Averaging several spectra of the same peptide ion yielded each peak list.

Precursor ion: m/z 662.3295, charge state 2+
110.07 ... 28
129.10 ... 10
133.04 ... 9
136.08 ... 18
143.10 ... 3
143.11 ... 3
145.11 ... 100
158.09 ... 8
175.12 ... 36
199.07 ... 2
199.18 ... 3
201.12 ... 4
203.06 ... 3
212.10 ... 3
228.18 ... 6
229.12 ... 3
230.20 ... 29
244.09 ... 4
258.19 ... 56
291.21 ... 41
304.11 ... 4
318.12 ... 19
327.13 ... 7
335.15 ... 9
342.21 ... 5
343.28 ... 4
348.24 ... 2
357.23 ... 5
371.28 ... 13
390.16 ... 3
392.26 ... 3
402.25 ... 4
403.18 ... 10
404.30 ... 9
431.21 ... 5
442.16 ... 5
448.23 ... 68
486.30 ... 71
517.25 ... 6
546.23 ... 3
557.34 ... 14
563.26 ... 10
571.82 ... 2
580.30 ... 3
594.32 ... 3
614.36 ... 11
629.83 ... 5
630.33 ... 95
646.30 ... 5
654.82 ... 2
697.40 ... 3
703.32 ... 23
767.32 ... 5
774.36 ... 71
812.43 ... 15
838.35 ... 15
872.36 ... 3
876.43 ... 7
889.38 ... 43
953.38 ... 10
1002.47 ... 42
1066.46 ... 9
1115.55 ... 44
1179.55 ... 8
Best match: [iTRAQ4plex]-LIDAGM[Oxidation]DIC[Carbamidomethyl]R 99%
PTMs: an iTRAQ 4-plex tag on the N-terminus, oxidation on M6 and carbamidomethylation on C9
Formula: C51[13C]3H94N15[15N]O18S2
Cleavages seen: 9 of 9
Stretches of unproven order: none
Marked peaks: immonium C(cam) 133.04 | intact tag 145.11 | y1-NH3 158.09 | y1 175.12 | a1 230.20 | int DAG 244.09 | b1 258.19 | y2-NH3 318.12 | y2 335.15 | a2 343.28 | b2 371.28 | y3-NH3 431.21 | y3 448.23 | b3 486.30 | y4-NH3 546.23 | b4 557.34 | y4 563.26 | b5 614.36 | precursor-CH4SO²⁺ 630.33 | y5-CH4SO 646.30 | b6-CH4SO 697.40 | y6-CH4SO 703.32 | y6 767.32 | y7-CH4SO 774.36 | b7-CH4SO 812.43 | y7 838.35 | b7 876.43 | y8-CH4SO 889.38 | y8 953.38 | y9-CH4SO 1002.47 | y9 1066.46

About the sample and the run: The sample analysed here came from Plasmodium falciparum. The method of fragmentation was HCD.